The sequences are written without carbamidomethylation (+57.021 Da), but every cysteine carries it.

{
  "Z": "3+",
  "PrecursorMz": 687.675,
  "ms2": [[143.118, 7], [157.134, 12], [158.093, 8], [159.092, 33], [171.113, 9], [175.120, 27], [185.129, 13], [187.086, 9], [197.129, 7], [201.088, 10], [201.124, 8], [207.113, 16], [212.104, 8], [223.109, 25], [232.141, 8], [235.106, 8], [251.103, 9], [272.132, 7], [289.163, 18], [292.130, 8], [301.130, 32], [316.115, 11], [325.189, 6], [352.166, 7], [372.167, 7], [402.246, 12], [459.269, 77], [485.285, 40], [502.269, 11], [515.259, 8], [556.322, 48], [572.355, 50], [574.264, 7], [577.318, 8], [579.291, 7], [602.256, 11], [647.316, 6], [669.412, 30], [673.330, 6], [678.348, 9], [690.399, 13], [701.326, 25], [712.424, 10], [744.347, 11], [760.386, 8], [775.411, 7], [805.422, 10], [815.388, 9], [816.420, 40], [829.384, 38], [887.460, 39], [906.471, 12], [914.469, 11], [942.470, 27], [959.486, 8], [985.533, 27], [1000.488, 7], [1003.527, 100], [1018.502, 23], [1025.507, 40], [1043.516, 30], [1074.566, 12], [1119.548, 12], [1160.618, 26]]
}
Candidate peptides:
1) SYVDHVQITMAEDIGIGGR, probability 99%
Modified residues: none | From protein: Glucose-6-phosphate 1-dehydrogenase (zwf, A0ABY3ZA83) | Position in protein: 226-244 | Observed mass: 2060.003 Da | Order taken from the database: S1-Y2, V3-H5, E12-D13
Peak identities:
175.120	y1+
232.141	y2+
289.163	y3+
402.246	y4+
459.269	y5+
572.355	y6+
816.420	y8+
887.460	y9+
1018.502	y10+
1119.548	y11+
251.103	b2+
602.256	b5+
701.326	b6+
829.384	b7+
942.470	b8+
1043.516	b9+
158.093	y1-NH3+
272.132	y3-NH3+
1000.488	y10-H2O+
1025.507	b9-H2O+
223.109	a2+
574.264	a5+
673.330	a6+
914.469	a8+
143.118	int(IG-CO)
171.113	int(IG)
201.088	int(AE)
316.115	int(AED)

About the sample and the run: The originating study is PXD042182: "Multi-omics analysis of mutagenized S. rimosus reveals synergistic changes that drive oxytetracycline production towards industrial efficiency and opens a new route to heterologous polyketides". The sample comes from Streptomyces rimosus subsp. rimosus. The sample: material: cells. Digestion of the proteins employed trypsin. Acquisition instrument: Q Exactive HF. Fragment peaks have been charge-reduced to 1+ wherever their charge could be determined.